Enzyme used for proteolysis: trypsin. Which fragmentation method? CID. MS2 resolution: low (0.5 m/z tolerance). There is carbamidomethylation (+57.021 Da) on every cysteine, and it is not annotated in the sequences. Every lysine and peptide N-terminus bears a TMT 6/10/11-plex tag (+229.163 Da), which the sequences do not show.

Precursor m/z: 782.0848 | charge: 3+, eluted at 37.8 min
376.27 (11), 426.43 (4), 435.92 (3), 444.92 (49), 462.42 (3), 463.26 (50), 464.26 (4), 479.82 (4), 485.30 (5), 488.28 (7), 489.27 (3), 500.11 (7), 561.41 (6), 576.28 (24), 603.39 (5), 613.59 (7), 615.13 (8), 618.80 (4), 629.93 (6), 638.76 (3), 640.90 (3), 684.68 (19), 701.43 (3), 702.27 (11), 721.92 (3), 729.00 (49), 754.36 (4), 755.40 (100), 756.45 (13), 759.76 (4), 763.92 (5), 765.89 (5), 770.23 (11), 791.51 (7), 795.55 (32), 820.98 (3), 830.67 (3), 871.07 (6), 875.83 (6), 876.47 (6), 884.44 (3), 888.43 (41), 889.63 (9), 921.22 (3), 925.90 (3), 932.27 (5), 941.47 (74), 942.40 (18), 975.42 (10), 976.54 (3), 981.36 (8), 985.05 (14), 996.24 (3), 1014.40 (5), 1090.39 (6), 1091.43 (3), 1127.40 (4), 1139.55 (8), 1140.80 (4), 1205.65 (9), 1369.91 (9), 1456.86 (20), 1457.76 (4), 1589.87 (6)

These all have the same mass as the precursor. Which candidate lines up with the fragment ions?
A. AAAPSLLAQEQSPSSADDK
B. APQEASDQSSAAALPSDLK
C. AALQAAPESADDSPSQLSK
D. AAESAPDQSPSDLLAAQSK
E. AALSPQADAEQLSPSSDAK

C, namely AALQAAPESADDSPSQLSK. Series b and y, matched ions: 3 for A, 2 for B, 23 for C, 6 for D and 2 for E.

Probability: 99%
Annotation: 376.27 [y1+], 444.92 [y6++], 463.26 [y2+], 464.26 [y2+ 13C], 485.30 [b3+], 488.28 [y7++], 561.41 [b10-H2O++], 576.28 [y3+], 603.39 [y9++], 618.80 [b11-H2O++], 638.76 [y10++], 729.00 [b13++], 755.40 [b6+], 756.45 [b6+ 13C], 791.51 [y5+], 795.55 [y13++], 820.98 [b15++], 888.43 [y6+], 889.63 [y6+ 13C], 941.47 [b17++], 975.42 [y7+], 976.54 [y7+ 13C], 981.36 [b8+], 985.05 [b18++], 1090.39 [y8+], 1091.43 [y8+ 13C], 1139.55 [b10+], 1205.65 [y9+], 1369.91 [b12+], 1456.86 [b13+], 1457.76 [b13+ 13C], 1589.87 [y13+]